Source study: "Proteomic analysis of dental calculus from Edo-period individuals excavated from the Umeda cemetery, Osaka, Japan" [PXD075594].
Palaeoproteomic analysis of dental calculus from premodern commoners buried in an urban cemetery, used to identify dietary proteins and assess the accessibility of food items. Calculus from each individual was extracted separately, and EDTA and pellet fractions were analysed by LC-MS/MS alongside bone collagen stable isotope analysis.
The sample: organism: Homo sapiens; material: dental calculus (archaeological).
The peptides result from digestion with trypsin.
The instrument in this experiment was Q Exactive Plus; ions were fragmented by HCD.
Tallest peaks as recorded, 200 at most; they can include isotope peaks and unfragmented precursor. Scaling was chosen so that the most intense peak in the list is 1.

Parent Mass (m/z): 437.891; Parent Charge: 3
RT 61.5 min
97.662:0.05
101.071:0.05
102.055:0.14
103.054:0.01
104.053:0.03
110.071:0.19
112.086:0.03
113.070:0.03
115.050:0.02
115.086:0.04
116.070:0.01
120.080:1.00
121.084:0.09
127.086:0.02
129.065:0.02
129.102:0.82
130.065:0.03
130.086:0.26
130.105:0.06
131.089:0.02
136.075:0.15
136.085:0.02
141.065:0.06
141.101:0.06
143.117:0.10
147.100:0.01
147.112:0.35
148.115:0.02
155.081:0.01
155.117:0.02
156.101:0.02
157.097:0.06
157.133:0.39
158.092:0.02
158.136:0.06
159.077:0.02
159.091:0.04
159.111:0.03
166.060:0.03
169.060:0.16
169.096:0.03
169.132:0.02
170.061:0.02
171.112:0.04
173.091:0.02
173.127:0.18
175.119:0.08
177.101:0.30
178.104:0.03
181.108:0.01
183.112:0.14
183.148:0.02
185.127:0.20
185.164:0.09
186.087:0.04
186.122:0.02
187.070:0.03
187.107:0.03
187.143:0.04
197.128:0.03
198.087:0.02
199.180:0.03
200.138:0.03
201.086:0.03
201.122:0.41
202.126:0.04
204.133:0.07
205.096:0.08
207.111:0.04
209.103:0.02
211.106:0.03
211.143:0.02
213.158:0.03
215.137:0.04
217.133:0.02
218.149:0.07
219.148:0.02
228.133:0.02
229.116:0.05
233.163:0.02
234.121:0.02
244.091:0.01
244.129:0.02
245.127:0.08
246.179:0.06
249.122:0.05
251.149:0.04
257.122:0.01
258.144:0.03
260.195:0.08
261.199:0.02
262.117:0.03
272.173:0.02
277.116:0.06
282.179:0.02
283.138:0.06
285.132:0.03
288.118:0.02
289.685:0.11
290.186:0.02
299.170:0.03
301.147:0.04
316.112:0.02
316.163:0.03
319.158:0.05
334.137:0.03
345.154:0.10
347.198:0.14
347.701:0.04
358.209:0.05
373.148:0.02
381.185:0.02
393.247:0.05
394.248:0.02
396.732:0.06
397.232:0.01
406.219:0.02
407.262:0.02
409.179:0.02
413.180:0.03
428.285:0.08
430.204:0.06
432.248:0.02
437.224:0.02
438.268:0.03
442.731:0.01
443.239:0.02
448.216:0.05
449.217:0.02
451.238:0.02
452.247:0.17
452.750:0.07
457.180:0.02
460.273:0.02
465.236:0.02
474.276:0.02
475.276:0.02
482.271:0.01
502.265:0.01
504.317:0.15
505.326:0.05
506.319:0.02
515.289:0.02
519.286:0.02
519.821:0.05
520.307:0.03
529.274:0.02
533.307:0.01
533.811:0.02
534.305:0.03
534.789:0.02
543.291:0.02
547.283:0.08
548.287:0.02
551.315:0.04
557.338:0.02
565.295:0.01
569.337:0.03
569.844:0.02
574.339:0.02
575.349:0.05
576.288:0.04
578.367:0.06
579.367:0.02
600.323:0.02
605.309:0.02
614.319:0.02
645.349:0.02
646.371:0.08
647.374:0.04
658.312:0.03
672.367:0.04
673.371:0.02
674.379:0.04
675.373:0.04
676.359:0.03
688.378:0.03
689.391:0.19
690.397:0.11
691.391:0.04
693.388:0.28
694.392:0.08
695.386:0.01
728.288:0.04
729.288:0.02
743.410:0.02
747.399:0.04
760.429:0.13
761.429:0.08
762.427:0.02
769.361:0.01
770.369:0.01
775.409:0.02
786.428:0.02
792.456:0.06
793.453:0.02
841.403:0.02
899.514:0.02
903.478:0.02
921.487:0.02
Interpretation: EGGFEVN[Deamidated]GKFVK 99%
Elemental formula: C60H90N14O19
Theoretical neutral mass: 1310.6507 Da
Matched intensity: 40%
Bond coverage: 8 of 11
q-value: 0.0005
Ion assignments: 102.055 a1, 120.080 imm(F), 121.084 imm(F) M+1, 129.102 y1-H2O, 130.086 y1-NH3, 130.105 y1-H2O M+1, 131.089 y1-NH3 M+1, 147.112 y1, 148.115 y1 M+1, 159.077 a2, 169.060 b2-H2O, 170.061 b2-H2O M+1, 187.070 b2, 197.128 y3++, 244.091 b3, 246.179 y2, 262.117 internal-GGF, 289.685 y5++, 290.186 y5++ M+1, 301.147 internal-N[Deamidated]GK, 334.137 internal-GFE, 347.198 y6++, 347.701 y6++ M+1, 373.148 b4-H2O, 393.247 y3, 394.248 y3 M+1, 396.732 y7++, 397.232 y7++ M+1, 448.216 internal-N[Deamidated]GKF, 449.217 internal-N[Deamidated]GKF M+1, 452.247 y8-H2O++, 452.750 y8-H2O++ M+1, 504.317 y4-NH3, 534.789 y9++, 578.367 y5, 579.367 y5 M+1, 676.359 y6-NH3, 693.388 y6, 694.392 y6 M+1, 792.456 y7, 793.453 y7 M+1